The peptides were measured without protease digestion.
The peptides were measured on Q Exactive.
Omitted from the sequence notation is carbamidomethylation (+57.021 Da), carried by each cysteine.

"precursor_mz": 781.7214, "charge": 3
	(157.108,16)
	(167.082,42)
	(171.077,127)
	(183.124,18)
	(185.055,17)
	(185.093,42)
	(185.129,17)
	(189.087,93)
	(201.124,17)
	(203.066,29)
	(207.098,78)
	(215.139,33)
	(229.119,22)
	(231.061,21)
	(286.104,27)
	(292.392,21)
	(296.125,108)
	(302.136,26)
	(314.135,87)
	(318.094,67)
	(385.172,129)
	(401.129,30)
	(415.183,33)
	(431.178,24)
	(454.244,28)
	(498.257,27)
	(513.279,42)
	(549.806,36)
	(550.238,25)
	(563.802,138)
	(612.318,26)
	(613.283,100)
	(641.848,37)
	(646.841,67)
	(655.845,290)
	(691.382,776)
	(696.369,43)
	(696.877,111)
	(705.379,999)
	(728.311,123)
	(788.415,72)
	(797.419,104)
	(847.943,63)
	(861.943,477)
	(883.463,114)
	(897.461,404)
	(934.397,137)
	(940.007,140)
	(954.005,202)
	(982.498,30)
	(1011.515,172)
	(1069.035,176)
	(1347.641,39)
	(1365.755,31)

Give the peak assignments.
705.379 = b13^2, 861.943 = b16^2, 897.461 = b17^2, 655.845 = b12^2, 954.005 = b18^2, 1069.035 = b20^2, 1011.515 = b19^2, 563.802 = b10^2, 934.397 = y9, 385.172 = int PSEA, 296.125 = int PSE-H2O, 797.419 = b15^2, 613.283 = int PSEALD, 189.087 = y2-H2O, 314.135 = int PSE, 207.098 = y2, 788.415 = b15-H2O^2, 646.841 = b12-H2O^2, 318.094 = int DDS, 696.369 = b13-H2O^2, 513.279 = b9^2, 185.093 = int PS, 167.082 = int PS-H2O, 415.183 = int ALDD, 203.066 = int DS, 454.244 = b4, 498.257 = int PSEAL, 550.238 = y5, 431.178 = int LDDS, 229.119 = int LD, 231.061 = int DD, 185.055 = int DS-H2O, 201.124 = int VT, 185.129 = int AL

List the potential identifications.
RAPETRSQVTPSVPSEALDDST
Estimated probability: 0.99

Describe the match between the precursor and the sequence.
m/z calculated: 781.7189. Resulting error: +3.1 ppm.

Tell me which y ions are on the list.
y2, y5 and y9.

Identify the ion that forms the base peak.
m/z 705.379 corresponds to b13^2, i.e. the first 13 residues (RAPETRSQVTPSV), charge 2+.